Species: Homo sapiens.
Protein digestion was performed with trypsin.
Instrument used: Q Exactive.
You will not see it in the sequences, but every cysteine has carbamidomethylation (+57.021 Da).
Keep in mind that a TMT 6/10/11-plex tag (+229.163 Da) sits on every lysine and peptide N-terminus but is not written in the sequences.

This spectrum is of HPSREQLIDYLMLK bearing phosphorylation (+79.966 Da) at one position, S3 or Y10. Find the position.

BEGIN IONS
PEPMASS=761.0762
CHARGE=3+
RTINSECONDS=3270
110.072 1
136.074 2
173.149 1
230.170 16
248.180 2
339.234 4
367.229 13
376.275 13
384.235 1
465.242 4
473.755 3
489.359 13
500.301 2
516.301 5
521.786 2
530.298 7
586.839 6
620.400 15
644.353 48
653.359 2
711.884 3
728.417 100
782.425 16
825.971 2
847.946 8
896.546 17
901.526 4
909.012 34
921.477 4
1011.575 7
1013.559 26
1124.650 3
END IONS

The site turns out to be S3: HPS(+79.97)REQLIDYLMLK. A fit to y5 at 896.546, y6 at 1011.575 and y7 at 1124.650 is obtained with S3 and not with Y10.

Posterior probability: 0.99
Fragment ions: 376.275 = y1; 489.359 = y2; 620.400 = y3; 896.546 = y5; 1011.575 = y6; 1124.650 = y7; 825.971 = y11^2; 367.229 = b1; 909.012 = y13-H3PO4^2; 473.755 = b6-H3PO4^2; 530.298 = b7-H3PO4^2; 586.839 = b8-H3PO4^2; 644.353 = b9-H3PO4^2; 782.425 = b11-H3PO4^2; 847.946 = b12-H3PO4^2; 339.234 = a1; 728.417 = precursor-H3PO4^3; 110.072 = Imm-H; 136.074 = Imm-Y; 230.170 = whole tag